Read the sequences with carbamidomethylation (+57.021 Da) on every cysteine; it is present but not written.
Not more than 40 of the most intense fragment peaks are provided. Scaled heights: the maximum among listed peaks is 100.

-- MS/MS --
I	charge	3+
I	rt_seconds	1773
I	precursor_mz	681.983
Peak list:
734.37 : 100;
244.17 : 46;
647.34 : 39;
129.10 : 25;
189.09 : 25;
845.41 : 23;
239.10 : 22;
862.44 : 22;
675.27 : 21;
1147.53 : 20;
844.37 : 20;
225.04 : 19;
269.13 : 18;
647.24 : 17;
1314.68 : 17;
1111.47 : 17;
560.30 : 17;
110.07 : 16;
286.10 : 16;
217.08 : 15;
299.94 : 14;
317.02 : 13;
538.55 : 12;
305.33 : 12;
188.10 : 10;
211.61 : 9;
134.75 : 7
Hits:
#1 [+42.0106]-SSSSFHPAPGNAQSSSQTPK (fairly high, 90%)
Modified residues: acetylation on the N-terminus
Elemental formula: C85H130N26O33
Theoretical neutral mass: 2042.9294 Da
Explained intensity: 68%
Bonds covered: 8 of 19
Source protein: Interleukin-4 receptor subunit alpha (IL4R, P24394)
Taxon: Homo sapiens
Neutral mass: 2042.927 Da
Explained peaks:
  244.17 y2
  560.30 y5
  647.34 y6
  734.37 y7
  862.44 y8
  217.08 b2
  675.27 b6
  1111.47 b11
  129.10 y1-H2O
  845.41 y8-NH3
  286.10 b3-H2O
  189.09 a2
  269.13 internal-PGN
  110.07 immonium H

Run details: This one is from Homo sapiens. Enzymatic digestion was performed using trypsin. The method of fragmentation was HCD.